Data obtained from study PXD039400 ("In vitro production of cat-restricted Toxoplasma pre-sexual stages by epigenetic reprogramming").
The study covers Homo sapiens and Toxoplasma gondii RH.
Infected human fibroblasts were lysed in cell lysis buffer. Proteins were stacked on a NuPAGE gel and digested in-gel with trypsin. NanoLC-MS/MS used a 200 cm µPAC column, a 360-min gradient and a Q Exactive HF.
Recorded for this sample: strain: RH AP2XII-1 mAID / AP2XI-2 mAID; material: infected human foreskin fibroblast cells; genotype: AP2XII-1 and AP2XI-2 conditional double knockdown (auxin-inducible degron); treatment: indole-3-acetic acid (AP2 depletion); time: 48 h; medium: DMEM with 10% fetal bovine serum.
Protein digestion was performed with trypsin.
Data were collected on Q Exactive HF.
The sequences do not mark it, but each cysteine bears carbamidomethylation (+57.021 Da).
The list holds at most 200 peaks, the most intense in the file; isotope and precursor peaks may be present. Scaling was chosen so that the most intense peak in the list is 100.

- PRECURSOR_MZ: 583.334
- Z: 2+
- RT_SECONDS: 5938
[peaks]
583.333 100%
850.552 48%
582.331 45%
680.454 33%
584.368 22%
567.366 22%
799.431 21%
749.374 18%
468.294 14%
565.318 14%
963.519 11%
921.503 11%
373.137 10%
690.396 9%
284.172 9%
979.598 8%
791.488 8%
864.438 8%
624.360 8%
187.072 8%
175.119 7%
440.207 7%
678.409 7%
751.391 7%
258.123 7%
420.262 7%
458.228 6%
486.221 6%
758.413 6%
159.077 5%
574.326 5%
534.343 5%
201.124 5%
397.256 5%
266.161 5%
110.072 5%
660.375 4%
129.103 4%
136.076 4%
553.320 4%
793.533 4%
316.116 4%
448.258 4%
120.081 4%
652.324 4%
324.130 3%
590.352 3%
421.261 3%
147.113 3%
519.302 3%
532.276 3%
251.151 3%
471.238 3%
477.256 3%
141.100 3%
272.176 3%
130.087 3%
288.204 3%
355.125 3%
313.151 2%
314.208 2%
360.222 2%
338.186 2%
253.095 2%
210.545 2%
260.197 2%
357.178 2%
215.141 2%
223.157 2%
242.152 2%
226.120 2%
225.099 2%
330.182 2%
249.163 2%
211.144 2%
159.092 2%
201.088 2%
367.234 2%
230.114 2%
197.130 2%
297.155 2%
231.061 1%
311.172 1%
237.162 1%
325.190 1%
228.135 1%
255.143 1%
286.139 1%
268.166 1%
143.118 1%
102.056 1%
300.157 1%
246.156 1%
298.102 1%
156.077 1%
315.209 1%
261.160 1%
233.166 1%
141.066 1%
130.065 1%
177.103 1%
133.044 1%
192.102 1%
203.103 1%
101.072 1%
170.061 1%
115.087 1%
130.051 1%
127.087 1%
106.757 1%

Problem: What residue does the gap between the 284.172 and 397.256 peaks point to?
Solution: Peak-to-peak difference 113.084; matches leucine or isoleucine (L/I), residue mass 113.084.

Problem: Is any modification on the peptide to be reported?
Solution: None to report.

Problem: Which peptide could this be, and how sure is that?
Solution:
* DAEGLLVAIHK (prob. 0.99)

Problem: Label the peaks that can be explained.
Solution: parent^2+ = 583.333 | y8 = 850.552 | y6 = 680.454 | y5 = 567.366 | y4 = 468.294 | b4 = 373.137 | y2 = 284.172 | y9 = 979.598 | b2 = 187.072 | a5 = 458.228 | b5 = 486.221 | a2 = 159.077 | parent-H2O^2+ = 574.326 | y3 = 397.256 | y2-H2O = 266.161 | imm H = 110.072 | y1-H2O = 129.103 | y7 = 793.533 | b3 = 316.116 | y1 = 147.113 | int IH = 251.151 | y1-NH3 = 130.087 | b4-H2O = 355.125 | int IH-CO = 223.157 | int AE = 201.088 | imm E = 102.056 | int EGL = 300.157 | b3-H2O = 298.102

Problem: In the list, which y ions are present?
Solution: y1, y2, y3, y4, y5, y6, y7, y8 and y9.